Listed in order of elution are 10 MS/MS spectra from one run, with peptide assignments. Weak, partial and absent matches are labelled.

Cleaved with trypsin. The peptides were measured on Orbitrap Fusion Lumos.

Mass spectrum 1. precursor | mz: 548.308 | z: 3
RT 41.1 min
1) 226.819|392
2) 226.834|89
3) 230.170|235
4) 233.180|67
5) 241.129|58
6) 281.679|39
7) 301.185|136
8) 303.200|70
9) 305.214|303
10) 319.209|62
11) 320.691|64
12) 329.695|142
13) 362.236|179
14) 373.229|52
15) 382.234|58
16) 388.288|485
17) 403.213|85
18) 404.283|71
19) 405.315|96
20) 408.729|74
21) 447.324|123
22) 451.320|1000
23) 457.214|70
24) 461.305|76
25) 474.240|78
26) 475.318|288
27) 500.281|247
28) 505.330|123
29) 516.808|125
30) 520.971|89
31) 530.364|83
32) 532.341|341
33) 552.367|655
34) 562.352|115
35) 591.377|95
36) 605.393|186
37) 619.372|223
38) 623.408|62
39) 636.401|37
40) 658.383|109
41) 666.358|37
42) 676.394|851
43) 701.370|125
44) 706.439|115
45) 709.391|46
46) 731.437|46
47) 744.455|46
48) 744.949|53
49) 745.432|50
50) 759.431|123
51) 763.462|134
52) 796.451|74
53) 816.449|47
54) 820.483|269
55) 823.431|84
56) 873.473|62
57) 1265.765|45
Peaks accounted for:
303.200  y3-H2O++
305.214  tag ion
362.236  b1
373.229  y5-H2O++
382.234  y5++
447.324  a2
451.320  y1
475.318  b2
532.341  b3
552.367  y2
591.377  a4
605.393  y3-H2O
619.372  b4
623.408  y3
658.383  b5-H2O
676.394  b5
706.439  y4
759.431  b6-CH4SO
763.462  y5
816.449  b7-CH4SO
820.483  y6
823.431  b6
873.473  b8-CH4SO
Matches:
1. (+304.21)-GIGSGM(+15.99)GGT(-18.01)ATK(+304.21) - 0.85
2. something else - 0.15
Precursor neutral mass: 1641.902 Da

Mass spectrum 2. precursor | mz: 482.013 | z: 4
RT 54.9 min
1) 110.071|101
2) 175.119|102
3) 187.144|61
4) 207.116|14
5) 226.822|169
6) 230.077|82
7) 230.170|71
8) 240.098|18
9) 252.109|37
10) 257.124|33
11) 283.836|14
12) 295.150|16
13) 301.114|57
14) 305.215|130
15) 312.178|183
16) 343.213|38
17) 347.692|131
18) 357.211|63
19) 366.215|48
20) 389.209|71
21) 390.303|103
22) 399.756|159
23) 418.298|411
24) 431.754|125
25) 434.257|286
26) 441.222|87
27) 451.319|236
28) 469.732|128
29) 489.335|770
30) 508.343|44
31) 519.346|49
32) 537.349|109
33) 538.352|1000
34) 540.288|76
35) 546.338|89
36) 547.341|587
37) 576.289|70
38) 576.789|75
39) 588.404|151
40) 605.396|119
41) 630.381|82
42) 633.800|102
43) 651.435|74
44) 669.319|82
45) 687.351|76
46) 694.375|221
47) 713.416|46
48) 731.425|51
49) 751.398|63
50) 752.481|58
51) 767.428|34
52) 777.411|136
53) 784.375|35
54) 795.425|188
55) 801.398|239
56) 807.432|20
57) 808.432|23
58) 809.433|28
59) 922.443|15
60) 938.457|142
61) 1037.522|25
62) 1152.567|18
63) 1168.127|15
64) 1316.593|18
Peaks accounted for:
110.071  imm. H
175.119  y1
295.150  y2-NH3
301.114  int. AN(+0.98)N
305.215  tag ion
312.178  y2
390.303  a1
418.298  b1
441.222  y3
469.732  y7++
489.335  b2
540.288  y4
576.289  y9++
576.789  y9++ M+1
588.404  b3
633.800  y10++
669.319  y11++
687.351  y5
784.375  y6-NH3
801.398  y6
807.432  b12++
938.457  y7
1037.522  y8
Matches:
1. (+304.21)-LAVAN(+0.98)NVHNFVEHR - 0.60
2. (+304.21)-LAVANN(+0.98)VHNFVEHR - 0.35
The peaks do not settle the modification site.
Precursor neutral mass: 1924.023 Da

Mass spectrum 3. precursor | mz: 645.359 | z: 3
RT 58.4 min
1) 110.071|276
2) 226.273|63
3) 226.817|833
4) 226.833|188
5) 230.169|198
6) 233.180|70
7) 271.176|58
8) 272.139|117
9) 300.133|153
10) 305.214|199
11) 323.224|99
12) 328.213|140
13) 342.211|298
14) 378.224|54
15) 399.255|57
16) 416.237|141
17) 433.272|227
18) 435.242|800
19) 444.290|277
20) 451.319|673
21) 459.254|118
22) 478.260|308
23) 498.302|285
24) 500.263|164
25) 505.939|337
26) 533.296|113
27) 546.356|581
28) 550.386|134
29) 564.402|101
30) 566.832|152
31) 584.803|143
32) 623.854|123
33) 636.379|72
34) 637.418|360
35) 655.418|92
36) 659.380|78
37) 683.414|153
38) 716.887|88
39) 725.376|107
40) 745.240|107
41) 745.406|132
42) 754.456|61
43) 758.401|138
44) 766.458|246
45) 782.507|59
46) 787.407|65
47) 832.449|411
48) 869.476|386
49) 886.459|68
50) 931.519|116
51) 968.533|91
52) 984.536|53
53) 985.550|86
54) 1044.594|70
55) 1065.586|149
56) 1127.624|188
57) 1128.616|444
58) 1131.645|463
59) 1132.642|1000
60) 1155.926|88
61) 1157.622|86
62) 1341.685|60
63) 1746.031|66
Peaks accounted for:
110.071  imm. H
305.214  tag ion
342.211  b3++
433.272  b1
435.242  b5++
451.319  y1
533.296  y6++
546.356  b2
550.386  y2
584.803  b7++
637.418  y3
655.418  a3
683.414  b3
754.456  b4
766.458  y4
869.476  b5
968.533  y5
1065.586  y6
Matches:
1. (+304.21)-QLHADPW(+15.99)ESVK(+304.21) - 0.75
2. something else - 0.25
Precursor neutral mass: 1933.055 Da

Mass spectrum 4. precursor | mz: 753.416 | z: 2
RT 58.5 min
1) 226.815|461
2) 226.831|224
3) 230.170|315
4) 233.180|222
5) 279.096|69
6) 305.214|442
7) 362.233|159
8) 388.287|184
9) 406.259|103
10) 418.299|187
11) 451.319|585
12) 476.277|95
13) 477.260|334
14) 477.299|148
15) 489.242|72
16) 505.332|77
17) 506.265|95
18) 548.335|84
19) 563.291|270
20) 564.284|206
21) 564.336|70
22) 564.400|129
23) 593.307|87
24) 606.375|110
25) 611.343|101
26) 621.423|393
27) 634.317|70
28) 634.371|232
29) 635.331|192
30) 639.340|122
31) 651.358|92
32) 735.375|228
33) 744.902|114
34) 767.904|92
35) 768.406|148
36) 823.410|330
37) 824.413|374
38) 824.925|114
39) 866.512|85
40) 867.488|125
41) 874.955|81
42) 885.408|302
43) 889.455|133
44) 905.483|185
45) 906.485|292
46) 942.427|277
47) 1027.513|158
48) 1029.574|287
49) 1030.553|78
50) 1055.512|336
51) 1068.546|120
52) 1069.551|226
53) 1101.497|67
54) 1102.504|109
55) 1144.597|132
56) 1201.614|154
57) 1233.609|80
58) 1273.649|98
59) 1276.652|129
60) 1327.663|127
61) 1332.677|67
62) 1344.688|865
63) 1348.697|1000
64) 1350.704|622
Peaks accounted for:
305.214  tag ion
362.233  b1
451.319  y1
476.277  b2
564.284  y7-NH3++
564.400  y2
611.343  a3
621.423  y3
639.340  b3
744.902  prec-NH3++
867.488  y5
885.408  b5
942.427  b6
1027.513  a7
1030.553  y6
1055.512  b7
1144.597  y7
Matches:
1. (+304.21)-GNYN(+0.98)MGLK(+304.21) - 0.90
Precursor neutral mass: 1504.817 Da

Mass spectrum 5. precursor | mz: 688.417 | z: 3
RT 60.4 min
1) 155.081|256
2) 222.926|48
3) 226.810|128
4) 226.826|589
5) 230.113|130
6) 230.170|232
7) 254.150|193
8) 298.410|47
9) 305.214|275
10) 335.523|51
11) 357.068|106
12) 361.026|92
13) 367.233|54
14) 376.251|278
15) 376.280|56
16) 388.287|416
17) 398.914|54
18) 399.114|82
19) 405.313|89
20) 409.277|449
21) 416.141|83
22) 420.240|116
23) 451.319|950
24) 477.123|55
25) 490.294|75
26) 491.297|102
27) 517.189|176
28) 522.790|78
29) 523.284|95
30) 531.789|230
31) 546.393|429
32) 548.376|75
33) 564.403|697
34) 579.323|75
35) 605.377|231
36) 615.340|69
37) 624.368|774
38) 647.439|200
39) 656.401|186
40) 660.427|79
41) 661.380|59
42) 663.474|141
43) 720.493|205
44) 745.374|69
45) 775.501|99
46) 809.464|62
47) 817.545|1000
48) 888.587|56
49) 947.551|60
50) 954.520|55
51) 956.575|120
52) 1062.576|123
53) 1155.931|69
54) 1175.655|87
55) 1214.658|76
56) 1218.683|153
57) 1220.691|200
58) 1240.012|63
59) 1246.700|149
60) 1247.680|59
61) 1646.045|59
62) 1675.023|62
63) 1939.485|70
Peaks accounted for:
155.081  int. PG
230.113  int. TQ
254.150  int. PGV
305.214  tag ion
367.233  int. PGVL
405.313  a1
409.277  y5++
416.141  int. QGDD
451.319  y1
522.790  b7-H2O++
523.284  b7-NH3++
531.789  b7++
546.393  b2
564.403  y2
579.323  b8-H2O++
615.340  b9-NH3++
647.439  b3
663.474  y3
720.493  y4
775.501  b4
817.545  y5
888.587  y6
947.551  b6
1062.576  b7
1175.655  b8
1246.700  b9
Matches:
1. K(+304.21)ITQGDDLAPGVLK(+304.21) - 0.98
Precursor neutral mass: 2062.229 Da

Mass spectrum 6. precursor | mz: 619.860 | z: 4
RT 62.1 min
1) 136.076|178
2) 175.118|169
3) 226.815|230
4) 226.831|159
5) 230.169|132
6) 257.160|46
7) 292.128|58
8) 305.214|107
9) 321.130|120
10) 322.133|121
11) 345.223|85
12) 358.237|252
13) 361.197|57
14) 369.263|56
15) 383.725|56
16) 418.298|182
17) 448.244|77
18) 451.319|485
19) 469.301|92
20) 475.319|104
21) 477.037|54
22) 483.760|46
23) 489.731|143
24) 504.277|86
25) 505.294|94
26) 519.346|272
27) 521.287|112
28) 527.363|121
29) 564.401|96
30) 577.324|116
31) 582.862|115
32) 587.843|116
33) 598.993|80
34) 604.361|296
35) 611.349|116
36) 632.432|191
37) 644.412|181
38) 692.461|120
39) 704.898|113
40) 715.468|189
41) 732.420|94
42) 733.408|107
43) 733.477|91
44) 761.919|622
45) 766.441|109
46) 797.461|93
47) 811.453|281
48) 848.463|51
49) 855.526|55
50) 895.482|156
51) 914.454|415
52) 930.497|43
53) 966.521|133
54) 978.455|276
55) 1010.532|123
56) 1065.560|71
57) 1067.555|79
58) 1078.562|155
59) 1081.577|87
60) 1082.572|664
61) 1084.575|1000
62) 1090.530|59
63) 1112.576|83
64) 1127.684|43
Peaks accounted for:
136.076  imm. Y
292.128  int. YAG
305.214  tag ion
369.263  b1++
451.319  y1
469.301  b3++
564.401  y2
582.862  b5++
692.461  y4
704.898  b7++
733.408  b8++
761.919  b9++
811.453  b10++
855.526  y5
Matches:
1. (+304.21)-K(+304.21)AEINEN(+0.98)GGVYAGLK(+304.21) - 0.95
Precursor neutral mass: 2475.411 Da

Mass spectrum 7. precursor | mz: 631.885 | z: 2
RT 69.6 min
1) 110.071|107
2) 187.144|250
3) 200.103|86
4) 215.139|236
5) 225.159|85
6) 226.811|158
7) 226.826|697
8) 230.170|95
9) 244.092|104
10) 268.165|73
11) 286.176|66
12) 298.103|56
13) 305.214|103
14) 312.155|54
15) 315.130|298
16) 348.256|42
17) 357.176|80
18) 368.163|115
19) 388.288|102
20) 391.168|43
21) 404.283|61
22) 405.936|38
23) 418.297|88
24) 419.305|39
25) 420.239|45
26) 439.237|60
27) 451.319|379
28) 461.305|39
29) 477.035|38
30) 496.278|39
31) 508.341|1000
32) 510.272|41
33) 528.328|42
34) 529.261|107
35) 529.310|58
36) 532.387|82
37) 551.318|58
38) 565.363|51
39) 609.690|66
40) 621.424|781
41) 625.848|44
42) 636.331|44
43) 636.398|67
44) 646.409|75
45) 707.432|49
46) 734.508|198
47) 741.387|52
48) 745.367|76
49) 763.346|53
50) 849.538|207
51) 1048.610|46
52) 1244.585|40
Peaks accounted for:
187.144  a2
200.103  int. AQ
215.139  b2
244.092  int. QD
268.165  b3-H2O
286.176  b3
305.214  tag ion
315.130  int. AQD
357.176  int. QDI
451.319  y1
508.341  y2
529.261  b5
621.424  y3
734.508  y4
849.538  y5
Matches:
1. TLAQDILGK(+304.21) - 0.99
Precursor neutral mass: 1261.755 Da

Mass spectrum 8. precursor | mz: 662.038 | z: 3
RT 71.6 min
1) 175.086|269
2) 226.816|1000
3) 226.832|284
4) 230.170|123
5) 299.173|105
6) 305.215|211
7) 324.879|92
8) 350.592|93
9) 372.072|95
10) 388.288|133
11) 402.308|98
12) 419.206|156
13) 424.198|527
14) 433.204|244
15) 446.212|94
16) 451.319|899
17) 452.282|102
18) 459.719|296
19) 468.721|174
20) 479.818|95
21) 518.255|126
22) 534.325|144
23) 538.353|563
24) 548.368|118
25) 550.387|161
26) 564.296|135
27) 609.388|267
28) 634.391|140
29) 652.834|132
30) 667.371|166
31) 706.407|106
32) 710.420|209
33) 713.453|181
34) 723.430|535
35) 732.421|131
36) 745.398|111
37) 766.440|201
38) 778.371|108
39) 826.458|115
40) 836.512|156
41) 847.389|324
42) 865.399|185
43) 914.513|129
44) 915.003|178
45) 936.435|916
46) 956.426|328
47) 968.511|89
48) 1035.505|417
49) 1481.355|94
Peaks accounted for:
299.173  int. INA
305.215  tag ion
451.319  y1
452.282  b1
538.353  y2
609.388  y3
706.407  y4-NH3
723.430  y4
778.371  b4
836.512  y5
847.389  b5-H2O
865.399  b5
936.435  b6
1035.505  b7
Matches:
1. (+304.21)-FD(-18.01)DNSAVLINASK(+304.21) - 0.45
2. (+304.21)-FDD(-18.01)NSAVLINASK(+304.21) - 0.45
3. something else - 0.10
The peaks do not settle the modification site.
Precursor neutral mass: 1983.092 Da

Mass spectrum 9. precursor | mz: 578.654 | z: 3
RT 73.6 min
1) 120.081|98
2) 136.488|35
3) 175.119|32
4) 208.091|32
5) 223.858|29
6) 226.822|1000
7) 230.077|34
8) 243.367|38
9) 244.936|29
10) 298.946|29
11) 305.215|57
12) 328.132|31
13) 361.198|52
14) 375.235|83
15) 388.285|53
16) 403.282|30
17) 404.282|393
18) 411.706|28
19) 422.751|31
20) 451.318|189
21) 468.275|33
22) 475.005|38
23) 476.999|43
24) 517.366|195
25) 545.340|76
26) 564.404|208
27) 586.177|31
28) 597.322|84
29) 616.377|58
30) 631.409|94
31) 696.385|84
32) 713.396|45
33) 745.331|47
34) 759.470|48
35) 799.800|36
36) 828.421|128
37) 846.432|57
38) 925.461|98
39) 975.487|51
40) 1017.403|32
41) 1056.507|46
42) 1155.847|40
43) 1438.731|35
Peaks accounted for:
120.081  imm. F
175.119  y1
305.215  tag ion
375.235  y3
404.282  b1
517.366  b2
545.340  y5
616.377  y6
631.409  b3
713.396  y7
759.470  b4
828.421  y8
975.487  y9
Matches:
1. (+304.21)-VLNQFDD(-18.01)AGIVTR - 0.80
2. (+304.21)-VLNQFD(-18.01)DAGIVTR - 0.05
The peaks do not settle the modification site.
Precursor neutral mass: 1732.940 Da

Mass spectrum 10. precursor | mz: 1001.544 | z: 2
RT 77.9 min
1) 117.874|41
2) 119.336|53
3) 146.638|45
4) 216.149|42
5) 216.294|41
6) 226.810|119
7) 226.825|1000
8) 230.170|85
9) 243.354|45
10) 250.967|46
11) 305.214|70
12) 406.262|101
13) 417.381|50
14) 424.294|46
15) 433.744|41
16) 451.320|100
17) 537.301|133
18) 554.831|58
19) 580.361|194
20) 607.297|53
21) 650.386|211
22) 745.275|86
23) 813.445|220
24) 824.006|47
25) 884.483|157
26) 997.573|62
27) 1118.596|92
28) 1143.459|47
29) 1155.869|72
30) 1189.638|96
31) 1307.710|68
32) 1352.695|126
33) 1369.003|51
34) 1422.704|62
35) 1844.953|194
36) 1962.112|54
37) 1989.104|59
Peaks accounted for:
305.214  tag ion
406.262  b1
451.320  y1
537.301  b2
580.361  y2
650.386  b3
813.445  b4
884.483  b5
997.573  b6
1118.596  y8
1189.638  y9
1307.710  b10
1352.695  y10
1422.704  b11
Matches:
1. (+304.21)-TMLYAIN(-17.03)GGVDEK(+304.21) - 0.70
2. something else - 0.30
Precursor neutral mass: 2001.073 Da